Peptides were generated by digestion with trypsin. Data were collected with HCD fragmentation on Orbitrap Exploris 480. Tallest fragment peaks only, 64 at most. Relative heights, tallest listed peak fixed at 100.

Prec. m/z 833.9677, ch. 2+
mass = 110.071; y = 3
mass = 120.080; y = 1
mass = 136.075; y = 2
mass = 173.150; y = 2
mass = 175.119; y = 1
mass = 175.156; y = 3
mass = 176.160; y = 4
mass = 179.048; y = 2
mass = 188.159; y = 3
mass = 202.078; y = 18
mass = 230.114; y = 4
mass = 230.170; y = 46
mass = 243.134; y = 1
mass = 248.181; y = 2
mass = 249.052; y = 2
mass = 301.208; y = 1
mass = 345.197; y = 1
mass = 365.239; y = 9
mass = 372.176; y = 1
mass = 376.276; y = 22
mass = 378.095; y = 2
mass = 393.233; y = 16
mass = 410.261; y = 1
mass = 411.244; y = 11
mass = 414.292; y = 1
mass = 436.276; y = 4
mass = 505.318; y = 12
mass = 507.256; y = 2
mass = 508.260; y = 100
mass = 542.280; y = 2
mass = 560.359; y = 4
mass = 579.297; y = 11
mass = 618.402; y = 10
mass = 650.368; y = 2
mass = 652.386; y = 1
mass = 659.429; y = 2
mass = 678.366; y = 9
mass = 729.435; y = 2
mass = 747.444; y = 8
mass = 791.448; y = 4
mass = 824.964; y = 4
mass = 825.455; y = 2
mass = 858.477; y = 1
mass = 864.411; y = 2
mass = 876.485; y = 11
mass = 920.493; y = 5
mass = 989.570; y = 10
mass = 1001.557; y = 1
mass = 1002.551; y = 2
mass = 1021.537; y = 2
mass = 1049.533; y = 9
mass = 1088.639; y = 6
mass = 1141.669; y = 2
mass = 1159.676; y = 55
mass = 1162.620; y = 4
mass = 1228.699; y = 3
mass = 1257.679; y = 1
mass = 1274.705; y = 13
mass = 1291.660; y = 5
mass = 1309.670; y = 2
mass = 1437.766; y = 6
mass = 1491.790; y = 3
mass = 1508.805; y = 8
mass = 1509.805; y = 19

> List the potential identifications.
[TMT6plex]-YN[Deamidated]AVIEEIEK[TMT6plex] - secure, 99%

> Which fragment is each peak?
* 136.075 = immonium Y
* 230.170 = tag ion
* 243.134 = internal IE
* 365.239 = a1
* 372.176 = internal IEE
* 376.276 = y1
* 393.233 = b1
* 505.318 = y2
* 508.260 = b2
* 579.297 = b3
* 618.402 = y3
* 650.368 = a4
* 678.366 = b4
* 729.435 = y4-18
* 747.444 = y4
* 791.448 = b5
* 824.964 = precursor-18^2
* 825.455 = precursor-17^2
* 858.477 = y5-18
* 876.485 = y5
* 920.493 = b6
* 989.570 = y6
* 1021.537 = a7
* 1049.533 = b7
* 1088.639 = y7
* 1141.669 = y8-18
* 1159.676 = y8
* 1162.620 = b8
* 1257.679 = y9-17
* 1274.705 = y9
* 1291.660 = b9